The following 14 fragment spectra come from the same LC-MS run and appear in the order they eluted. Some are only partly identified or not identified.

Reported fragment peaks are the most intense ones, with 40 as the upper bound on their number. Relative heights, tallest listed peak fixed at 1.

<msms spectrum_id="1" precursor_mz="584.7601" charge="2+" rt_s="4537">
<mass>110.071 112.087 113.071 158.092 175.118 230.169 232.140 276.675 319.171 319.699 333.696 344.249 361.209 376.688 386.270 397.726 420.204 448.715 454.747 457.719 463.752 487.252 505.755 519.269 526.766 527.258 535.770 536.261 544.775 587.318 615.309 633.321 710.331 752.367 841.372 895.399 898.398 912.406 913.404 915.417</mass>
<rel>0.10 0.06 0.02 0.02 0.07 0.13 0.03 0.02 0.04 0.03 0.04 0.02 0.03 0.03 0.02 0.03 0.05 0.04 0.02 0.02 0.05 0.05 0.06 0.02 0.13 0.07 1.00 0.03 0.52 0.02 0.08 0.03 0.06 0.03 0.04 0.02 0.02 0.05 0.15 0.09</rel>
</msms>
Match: (tmt)-MGS(ph)QHSGR
Assignment confidence: 0.98
Other contenders: none close
Modified residues: a TMT 6/10/11-plex tag on the N-terminus and phosphorylation on S3
Elemental formula: C40[13C]4H75N15[15N]O17PS
Intensity explained: 55%
From protein: Flagellar associated protein (CHLRE_12g536600v5, A0A2K3D574)
Neutral mass: 1167.506 Da
Order not fixed by the main ion series: G2-H5
Assignments: y1 +R 175.118, y2 +G 232.140, y3 +S 319.171, b1 +(tmt)-M 361.209, y1-17 158.092, y7-98 710.331, b3-98 487.252, b4-98 615.309, b5-98 752.367, b5-98^2+ 376.688, b6-98^2+ 420.204, b7-98^2+ 448.715, parent-98^2+ 535.770, immonium H 110.071, immonium R-17 112.087, whole tag 230.169

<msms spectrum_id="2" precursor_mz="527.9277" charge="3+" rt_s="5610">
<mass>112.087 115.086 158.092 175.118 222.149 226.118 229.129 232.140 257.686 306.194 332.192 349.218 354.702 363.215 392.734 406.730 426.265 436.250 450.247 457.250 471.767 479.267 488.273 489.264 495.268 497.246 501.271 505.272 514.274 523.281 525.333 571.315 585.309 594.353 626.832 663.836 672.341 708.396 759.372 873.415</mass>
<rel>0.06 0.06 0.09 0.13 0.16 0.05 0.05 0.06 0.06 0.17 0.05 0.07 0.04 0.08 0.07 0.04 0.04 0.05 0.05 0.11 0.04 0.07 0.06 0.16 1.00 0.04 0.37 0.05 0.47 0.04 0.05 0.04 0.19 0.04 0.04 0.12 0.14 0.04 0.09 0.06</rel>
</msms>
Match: (tmt)-GRVS(ph)NSSAGPQGR
Assignment confidence: 0.99
Other contenders: none close
Modified residues: a TMT 6/10/11-plex tag on the N-terminus and phosphorylation on S4
Elemental formula: C57[13C]4H106N22[15N]O24P
Intensity explained: 69%
From protein: Presenilin (CHLRE_02g078858v5, A0A2K3E0E4)
Neutral mass: 1580.761 Da
Order not fixed by the main ion series: G1-R2, V3-S4, P10-Q11
Assignments: y1 +R 175.118, y2 +G 232.140, y4 +PQ 457.250, y4^2+ 229.129, y5 +G 514.274, y6 +A 585.309, y7 +S 672.341, y8 +S 759.372, y9 +N 873.415, b2^2+ +(tmt)-GR 222.149, y1-17 158.092, y5-17 497.246, b2-17 426.265, b3-17 525.333, b4-98^2+ 306.194, b5-98^2+ 363.215, b6-98^2+ 406.730, b7-98^2+ 450.247, b11-98^2+ 626.832, parent-98^3+ 495.268, int. PQ 226.118, immonium R-17 112.087

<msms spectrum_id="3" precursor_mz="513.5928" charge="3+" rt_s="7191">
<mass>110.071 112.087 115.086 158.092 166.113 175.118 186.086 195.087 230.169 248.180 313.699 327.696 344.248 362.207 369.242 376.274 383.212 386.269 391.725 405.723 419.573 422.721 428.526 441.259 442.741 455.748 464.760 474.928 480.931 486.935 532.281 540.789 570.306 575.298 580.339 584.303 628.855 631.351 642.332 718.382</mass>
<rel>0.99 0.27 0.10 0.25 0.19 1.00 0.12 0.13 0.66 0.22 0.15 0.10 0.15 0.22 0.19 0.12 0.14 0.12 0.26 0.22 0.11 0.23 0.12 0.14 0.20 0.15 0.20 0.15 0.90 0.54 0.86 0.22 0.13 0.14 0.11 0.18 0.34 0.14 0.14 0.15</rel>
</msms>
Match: (tmt)-RPGGGS(ph)SVGGGSVR
Assignment confidence: 0.98
Other contenders: none close
Modified residues: a TMT 6/10/11-plex tag on the N-terminus and phosphorylation on S6
Elemental formula: C56[13C]4H105N21[15N]O23P
Intensity explained: 50%
From protein: EF-hand domain-containing protein (CHLRE_16g652400v5, A0A2K3CSY2)
Neutral mass: 1537.757 Da
Order not fixed by the main ion series: P2-G5, G9-V13
Assignments: y1 +R 175.118, y6 532.281, y7 +V 631.351, y8 +S 718.382, b1 +(tmt)-R 386.269, b5^2+ 327.696, y1-17 158.092, b4-17 580.339, b6-98^2+ 362.207, b7-98^2+ 405.723, b11-98^2+ 540.789, b12-98^2+ 584.303, parent-98^3+ 480.931, immonium R-17 112.087, whole tag 230.169

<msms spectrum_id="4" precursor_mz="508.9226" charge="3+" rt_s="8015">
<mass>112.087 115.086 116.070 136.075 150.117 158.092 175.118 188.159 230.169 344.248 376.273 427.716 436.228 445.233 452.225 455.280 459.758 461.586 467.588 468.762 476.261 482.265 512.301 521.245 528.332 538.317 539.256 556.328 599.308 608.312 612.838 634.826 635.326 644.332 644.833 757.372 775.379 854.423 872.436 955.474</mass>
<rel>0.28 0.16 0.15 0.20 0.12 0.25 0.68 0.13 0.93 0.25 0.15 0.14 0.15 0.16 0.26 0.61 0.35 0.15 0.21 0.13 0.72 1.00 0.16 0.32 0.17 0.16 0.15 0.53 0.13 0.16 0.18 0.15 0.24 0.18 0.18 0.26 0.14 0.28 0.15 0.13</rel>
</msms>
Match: (tmt)-PQT(ph)PPRSGGYR
Assignment confidence: 0.85
Other contenders: (tmt)-PQTPPRS(ph)GGYR 0.15
Too few site-determining ions to place the modification firmly.
Modified residues: a TMT 6/10/11-plex tag on the N-terminus and phosphorylation on T3
Elemental formula: C60[13C]4H103N19[15N]O21P
Intensity explained: 48%
From protein: Cilia- and flagella-associated protein 45 (CFAP45, A8I9E8)
Neutral mass: 1523.746 Da
Order not fixed by the main ion series: P1-Q2, P4-R6, G8-Y10
Assignments under the best match: y1 +R 175.118, y4 +GGY 452.225, y5 +S 539.256, y8^2+ +PPR 445.233, b2 +(tmt)-PQ 455.280, y1-17 158.092, y5-18 521.245, y7-17 775.379, y8-17 872.436, y8-18^2+ 436.228, b3-98 538.317, parent-98^3+ 476.261, immonium R-17 112.087, immonium Y 136.075, whole tag 230.169

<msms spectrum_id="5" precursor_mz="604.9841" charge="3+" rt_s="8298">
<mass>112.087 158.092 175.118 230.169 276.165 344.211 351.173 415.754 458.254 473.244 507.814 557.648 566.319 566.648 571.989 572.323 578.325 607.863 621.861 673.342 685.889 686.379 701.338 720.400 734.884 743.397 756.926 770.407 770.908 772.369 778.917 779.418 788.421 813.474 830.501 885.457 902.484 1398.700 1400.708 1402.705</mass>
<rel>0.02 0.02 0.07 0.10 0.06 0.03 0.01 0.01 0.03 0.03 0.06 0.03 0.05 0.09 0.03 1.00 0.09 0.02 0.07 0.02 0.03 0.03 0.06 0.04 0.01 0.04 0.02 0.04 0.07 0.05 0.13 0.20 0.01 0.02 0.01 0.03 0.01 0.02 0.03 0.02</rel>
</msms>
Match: (tmt)-NNNEALK(tmt)QS(ph)TR
Assignment confidence: 0.98
Other contenders: none close
Modified residues: a TMT 6/10/11-plex tag on the N-terminus, a TMT 6/10/11-plex tag on K7 and phosphorylation on S9
Elemental formula: C66[13C]8H128N21[15N]2O27P
Intensity explained: 65%
From protein: Calcium-dependent protein kinase (CrCDPK1, A8IHF4)
Neutral mass: 1811.930 Da
Order not fixed by the main ion series: N3-E4
Assignments: y1 +R 175.118, y2 +T 276.165, b1 +(tmt)-N 344.211, b2 +N 458.254, b4 +NE 701.338, b5 +A 772.369, b6 +L 885.457, b7^2+ +K(tmt) 621.861, b8^2+ +Q 685.889, y1-17 158.092, y4-98 473.244, y5-98 830.501, y5-98^2+ 415.754, y7-98^2+ 507.814, y10-98^2+ 686.379, b9-98^2+ 720.400, a4 673.342, parent-98^3+ 572.323, immonium R-17 112.087, whole tag 230.169

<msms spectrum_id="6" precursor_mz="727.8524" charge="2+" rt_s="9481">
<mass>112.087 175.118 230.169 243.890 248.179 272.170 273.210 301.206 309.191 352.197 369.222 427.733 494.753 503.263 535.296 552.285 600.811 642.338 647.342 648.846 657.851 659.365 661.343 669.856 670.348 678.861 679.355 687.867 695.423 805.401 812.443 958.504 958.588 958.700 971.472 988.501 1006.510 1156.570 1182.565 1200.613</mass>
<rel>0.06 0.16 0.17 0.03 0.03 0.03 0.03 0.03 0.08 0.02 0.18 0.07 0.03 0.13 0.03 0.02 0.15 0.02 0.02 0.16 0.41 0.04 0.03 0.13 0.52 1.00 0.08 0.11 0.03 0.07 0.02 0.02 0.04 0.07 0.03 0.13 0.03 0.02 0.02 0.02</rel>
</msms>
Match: (tmt)-ASDRYPS(ph)PPR
Assignment confidence: 0.99
Other contenders: none close
Modified residues: a TMT 6/10/11-plex tag on the N-terminus and phosphorylation on S7
Elemental formula: C57[13C]4H97N17[15N]O21P
Intensity explained: 51%
From protein: Kinesin-like protein (CHLRE_09g386700v5, A0A2K3DCE9)
Neutral mass: 1453.690 Da
Order not fixed by the main ion series: S2-D3, Y5-S7
Assignments: y1 +R 175.118, y2 +P 272.170, y3 +P 369.222, b1 +(tmt)-A 301.206, b3 +SD 503.263, b4 +R 659.365, y3-17 352.197, y5-98 535.296, y7-98^2+ 427.733, b4-17 642.338, b5-17 805.401, b7-98 988.501, b7-98^2+ 494.753, a1 273.210, parent-98^2+ 678.861, immonium R-17 112.087, whole tag 230.169

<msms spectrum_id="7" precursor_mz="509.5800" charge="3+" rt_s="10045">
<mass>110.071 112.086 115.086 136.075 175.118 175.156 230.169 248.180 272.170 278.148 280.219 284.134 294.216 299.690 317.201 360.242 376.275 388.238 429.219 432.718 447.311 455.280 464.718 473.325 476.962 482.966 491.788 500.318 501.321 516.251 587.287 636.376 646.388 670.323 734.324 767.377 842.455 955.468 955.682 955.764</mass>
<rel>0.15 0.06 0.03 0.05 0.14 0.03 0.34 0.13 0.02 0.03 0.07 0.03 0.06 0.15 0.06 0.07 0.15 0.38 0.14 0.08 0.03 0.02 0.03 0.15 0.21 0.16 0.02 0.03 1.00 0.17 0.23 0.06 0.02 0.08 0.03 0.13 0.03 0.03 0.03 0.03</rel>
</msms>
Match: (tmt)-SALPPM(ox)ASGAGS(ph)R
Assignment confidence: 0.95
Other contenders: none close
Modified residues: a TMT 6/10/11-plex tag on the N-terminus, oxidation on M6 and phosphorylation on S12
Elemental formula: C57[13C]4H105N17[15N]O23PS
Intensity explained: 61%
From protein: Cilia- and flagella-associated protein 69 ARM repeats domain-containing protein (CHLRE_03g168200v5, A0A2K3DWV9)
Neutral mass: 1525.718 Da
Order not fixed by the main ion series: P4-M6, A7-S12
Assignments: y1 +R 175.118, b1 +(tmt)-S 317.201, b2 +A 388.238, b3 +L 501.321, b6 +PPM(ox) 842.455, y5-98 429.219, y6-98 516.251, y7-98 587.287, y8-98 734.324, y10-98^2+ 464.718, a2 360.242, a3 473.325, immonium R-17 112.086, whole tag 230.169

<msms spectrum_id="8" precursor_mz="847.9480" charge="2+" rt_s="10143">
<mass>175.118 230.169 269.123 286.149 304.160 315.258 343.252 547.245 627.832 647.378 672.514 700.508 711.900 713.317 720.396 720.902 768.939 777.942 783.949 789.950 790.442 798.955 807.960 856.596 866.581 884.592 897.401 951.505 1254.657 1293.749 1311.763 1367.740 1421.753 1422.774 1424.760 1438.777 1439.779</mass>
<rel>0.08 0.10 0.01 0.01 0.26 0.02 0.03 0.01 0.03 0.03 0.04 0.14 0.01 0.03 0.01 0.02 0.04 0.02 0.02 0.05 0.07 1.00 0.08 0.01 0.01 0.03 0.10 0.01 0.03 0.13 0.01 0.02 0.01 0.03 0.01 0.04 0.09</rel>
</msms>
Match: (tmt)-LK(tmt)PSPS(ph)QDER
Assignment confidence: 0.95
Other contenders: (tmt)-LK(tmt)PS(ph)PSQDER 0.05
Too few site-determining ions to place the modification firmly.
Modified residues: a TMT 6/10/11-plex tag on the N-terminus, a TMT 6/10/11-plex tag on K2 and phosphorylation on S6
Elemental formula: C64[13C]8H122N17[15N]2O25P
Intensity explained: 79%
From protein: Uncharacterized protein (CHLRE_10g450450v5, A0A2K3DB52)
Neutral mass: 1693.881 Da
Order not fixed by the main ion series: P3-S4, P5-S6, Q7-D8
Assignments under the best match: y1 +R 175.118, y2 +E 304.160, y4 +QD 547.245, b1 +(tmt)-L 343.252, b2 +K(tmt) 700.508, b4 +PS 884.592, y2-18 286.149, y6-98 713.317, y8-98 897.401, y9-98 1254.657, y9-98^2+ 627.832, b4-18 866.581, b8-98 1293.749, b8-98^2+ 647.378, b9-98^2+ 711.900, a1 315.258, a2 672.514, a4 856.596, parent-98^2+ 798.955, whole tag 230.169

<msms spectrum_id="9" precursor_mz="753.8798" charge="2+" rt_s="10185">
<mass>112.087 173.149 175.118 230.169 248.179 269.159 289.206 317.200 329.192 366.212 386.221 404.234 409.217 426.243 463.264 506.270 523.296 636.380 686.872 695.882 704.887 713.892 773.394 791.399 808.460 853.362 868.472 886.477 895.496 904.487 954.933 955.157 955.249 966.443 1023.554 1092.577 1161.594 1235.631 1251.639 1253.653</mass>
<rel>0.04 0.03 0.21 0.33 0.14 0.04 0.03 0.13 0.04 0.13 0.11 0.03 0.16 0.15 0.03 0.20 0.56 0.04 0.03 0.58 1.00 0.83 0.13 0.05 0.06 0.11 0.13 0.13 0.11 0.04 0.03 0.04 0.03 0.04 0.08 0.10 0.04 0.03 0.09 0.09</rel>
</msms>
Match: (tmt)-SS(ph)QSATLPPPGR
Assignment confidence: 0.95
Other contenders: none close
Modified residues: a TMT 6/10/11-plex tag on the N-terminus and phosphorylation on S2
Elemental formula: C58[13C]4H105N17[15N]O23P
Intensity explained: 61%
From protein: EF-hand domain-containing protein (CHLRE_12g505250v5, A8IJV3)
Neutral mass: 1505.745 Da
Order not fixed by the main ion series: A5-T6, P10-G11
Assignments: y1 +R 175.118, y3 +PG 329.192, y4 +P 426.243, y5 +P 523.296, y6 +L 636.380, y8 +AT 808.460, y9 +S 895.496, y10 +Q 1023.554, b1 +(tmt)-S 317.200, y4-17 409.217, y5-17 506.270, y11-98 1092.577, b2-98 386.221, b6-98 773.394, b6-18 853.362, b7-98 886.477, b7-18 966.443, a1 289.206, parent-98^2+ 704.887, immonium R-17 112.087, whole tag 230.169

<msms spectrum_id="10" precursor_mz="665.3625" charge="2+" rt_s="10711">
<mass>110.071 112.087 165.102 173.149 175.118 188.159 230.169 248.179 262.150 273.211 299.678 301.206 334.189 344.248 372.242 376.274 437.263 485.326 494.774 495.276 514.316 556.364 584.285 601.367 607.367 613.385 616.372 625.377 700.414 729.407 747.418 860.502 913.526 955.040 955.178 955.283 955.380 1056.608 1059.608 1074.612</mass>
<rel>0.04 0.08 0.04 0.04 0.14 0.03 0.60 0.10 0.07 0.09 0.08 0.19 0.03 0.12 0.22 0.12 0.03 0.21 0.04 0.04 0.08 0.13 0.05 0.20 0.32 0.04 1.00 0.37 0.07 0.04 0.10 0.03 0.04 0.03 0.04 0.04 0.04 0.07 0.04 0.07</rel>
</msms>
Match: (tmt)-AALAGSSS(ph)K(tmt)
Assignment confidence: 0.50
Other contenders: (tmt)-AALAGSS(ph)SK(tmt) 0.45
Too few site-determining ions to place the modification firmly.
From protein: Uncharacterized protein (CHLRE_16g679700v5, A0A2K3CV68)
Neutral mass: 1328.710 Da
Assignments under the best match: y1 +K(tmt) 376.274, b1 +(tmt)-A 301.206, b2 +A 372.242, b3 +L 485.326, b4 +A 556.364, b5 +G 613.385, b6 +S 700.414, y6-98 747.418, y7-98 860.502, a1 273.211, a2 344.248, parent-98^2+ 616.372, whole tag 230.169

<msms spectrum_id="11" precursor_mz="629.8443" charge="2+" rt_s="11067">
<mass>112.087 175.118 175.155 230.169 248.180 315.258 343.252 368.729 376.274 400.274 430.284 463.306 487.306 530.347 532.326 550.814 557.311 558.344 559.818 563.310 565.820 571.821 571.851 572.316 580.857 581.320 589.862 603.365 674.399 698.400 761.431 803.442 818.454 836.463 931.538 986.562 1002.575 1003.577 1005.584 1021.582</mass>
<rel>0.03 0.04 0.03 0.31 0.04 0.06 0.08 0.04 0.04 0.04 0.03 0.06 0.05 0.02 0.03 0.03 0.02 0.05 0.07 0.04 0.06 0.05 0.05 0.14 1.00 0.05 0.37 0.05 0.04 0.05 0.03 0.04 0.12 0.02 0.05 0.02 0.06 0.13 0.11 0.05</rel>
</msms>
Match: (tmt)-LGSAAS(ph)SK(tmt)
Assignment confidence: 0.99
Other contenders: none close
Modified residues: a TMT 6/10/11-plex tag on the N-terminus, phosphorylation on S6 and a TMT 6/10/11-plex tag on K8
Elemental formula: C45[13C]8H94N11[15N]2O19P
Intensity explained: 56%
From protein: Uncharacterized protein (CHLRE_06g305251v5, A0A2K3DR91)
Neutral mass: 1257.674 Da
Order not fixed by the main ion series: A5-S6
Assignments: y1 +K(tmt) 376.274, y2 +S 463.306, b1 +(tmt)-L 343.252, b2 +G 400.274, b3 +S 487.306, b4 +A 558.344, y3-98 532.326, y4-98 603.365, y5-98 674.399, y6-98 761.431, y7-98 818.454, b6-98 698.400, a1 315.258, a4 530.347, parent-98^2+ 580.857, whole tag 230.169

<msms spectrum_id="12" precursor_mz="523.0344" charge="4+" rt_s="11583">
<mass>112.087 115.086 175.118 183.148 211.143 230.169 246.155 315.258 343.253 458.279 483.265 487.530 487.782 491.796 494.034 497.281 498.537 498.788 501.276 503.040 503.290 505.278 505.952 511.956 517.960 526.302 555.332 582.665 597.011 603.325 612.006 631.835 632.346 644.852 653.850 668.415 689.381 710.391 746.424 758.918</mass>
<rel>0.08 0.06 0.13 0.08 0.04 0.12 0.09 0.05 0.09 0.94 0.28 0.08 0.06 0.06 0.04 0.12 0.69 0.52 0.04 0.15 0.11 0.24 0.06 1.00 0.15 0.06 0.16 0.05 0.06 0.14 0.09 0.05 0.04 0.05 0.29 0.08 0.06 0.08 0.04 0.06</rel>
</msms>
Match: (tmt)-IDPLTGRPTTARPAS(ph)AR
Assignment confidence: 0.75
Other contenders: (tmt)-IDPLTGRPTT(ph)ARPASAR 0.10; (tmt)-IDPLTGRPT(ph)TARPASAR 0.10
Too few site-determining ions to place the modification firmly.
From protein: Nephrocystin 3-like N-terminal domain-containing protein (CHLRE_01g039500v5, A0A2K3E799)
Neutral mass: 2088.108 Da
Assignments under the best match: y1 +R 175.118, y2 +A 246.155, b1 +(tmt)-I 343.253, b2 +D 458.279, b3 +P 555.332, b4 +L 668.415, b7^2+ +TGR 491.796, y5-98 483.265, y10-98^2+ 505.278, b12-17^2+ 746.424, a1 315.258, parent-98^4+ 498.537, int. PL-28 183.148, int. PL 211.143, immonium R-17 112.087, whole tag 230.169, parent-98^4+ isotope 498.788

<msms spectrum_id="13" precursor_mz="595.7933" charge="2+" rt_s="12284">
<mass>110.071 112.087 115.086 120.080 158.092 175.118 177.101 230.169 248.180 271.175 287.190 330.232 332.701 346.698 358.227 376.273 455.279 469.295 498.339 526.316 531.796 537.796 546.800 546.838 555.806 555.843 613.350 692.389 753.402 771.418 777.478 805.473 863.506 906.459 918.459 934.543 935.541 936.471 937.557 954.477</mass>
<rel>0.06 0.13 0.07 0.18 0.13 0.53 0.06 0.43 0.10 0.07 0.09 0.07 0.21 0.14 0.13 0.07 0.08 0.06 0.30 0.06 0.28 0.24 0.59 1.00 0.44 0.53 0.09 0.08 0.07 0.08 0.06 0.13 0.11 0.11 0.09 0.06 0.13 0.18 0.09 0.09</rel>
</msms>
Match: (tmt)-QSS(ph)SLGFR
Assignment confidence: 0.35
Other contenders: (tmt)-QS(ph)SSLGFR 0.30; (tmt)-QSSS(ph)LGFR 0.20
Too few site-determining ions to place the modification firmly.
From protein: Calponin-homology (CH) domain-containing protein (CHLRE_17g704300v5, A0A2K3CP55)
Neutral mass: 1189.572 Da
Assignments under the best match: y1 +R 175.118, b1 +(tmt)-Q 358.227, y1-17 158.092, b6-98 771.418, a1 330.232, parent-98^2+ 546.800, immonium R-17 112.087, immonium F 120.080, whole tag 230.169

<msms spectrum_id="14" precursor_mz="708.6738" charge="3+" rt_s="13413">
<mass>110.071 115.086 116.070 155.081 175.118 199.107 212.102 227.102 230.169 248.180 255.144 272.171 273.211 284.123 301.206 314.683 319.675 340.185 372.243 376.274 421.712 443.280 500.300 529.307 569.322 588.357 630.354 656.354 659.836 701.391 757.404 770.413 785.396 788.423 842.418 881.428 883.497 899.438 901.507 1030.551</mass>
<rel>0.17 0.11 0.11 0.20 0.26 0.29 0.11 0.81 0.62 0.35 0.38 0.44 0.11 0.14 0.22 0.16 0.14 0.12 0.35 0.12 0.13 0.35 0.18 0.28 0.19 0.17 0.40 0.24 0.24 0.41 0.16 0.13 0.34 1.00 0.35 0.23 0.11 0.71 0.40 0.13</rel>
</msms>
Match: (tmt)-AAAGS(ph)SEGGPELSATGTVPR
Assignment confidence: 0.65
Other contenders: (tmt)-AAAGSS(ph)EGGPELSATGTVPR 0.25
Too few site-determining ions to place the modification firmly.
From protein: Uncharacterized protein (CHLRE_14g624900v5, A8IUF4)
Neutral mass: 2123.000 Da
Assignments under the best match: y1 +R 175.118, y2 +P 272.171, y5 +GTV 529.307, y6 +T 630.354, y7 +A 701.391, y8 +S 788.423, y9 +L 901.507, y10 +E 1030.551, b1 +(tmt)-A 301.206, b2 +A 372.243, b3 +A 443.280, b4 +G 500.300, y2-17 255.144, y8-18 770.413, y9-18 883.497, b5-98 569.322, b6-98 656.354, b7-98 785.396, b8-98 842.418, b9-98 899.438, a1 273.211, int. GP 155.081, int. PE-28 199.107, int. GGP 212.102, int. PE 227.102, int. GPE 284.123, int. PEL 340.185, whole tag 230.169

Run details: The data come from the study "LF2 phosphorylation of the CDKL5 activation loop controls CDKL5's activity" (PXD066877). The sample was obtained from Chlamydomonas reinhardtii. Flagella proteins separated by SDS-PAGE, in-gel trypsin digestion, TMT 6-plex labelling, high-pH reversed-phase fractionation (8 fractions) or Fe-NTA phosphopeptide enrichment; nanoLC C18 on Q Exactive Plus or Orbitrap Fusion. Sample conditions: method: TMT 6-plex, Q Exactive Plus. The proteins were cleaved with trypsin. Tandem mass spectra were obtained by HCD.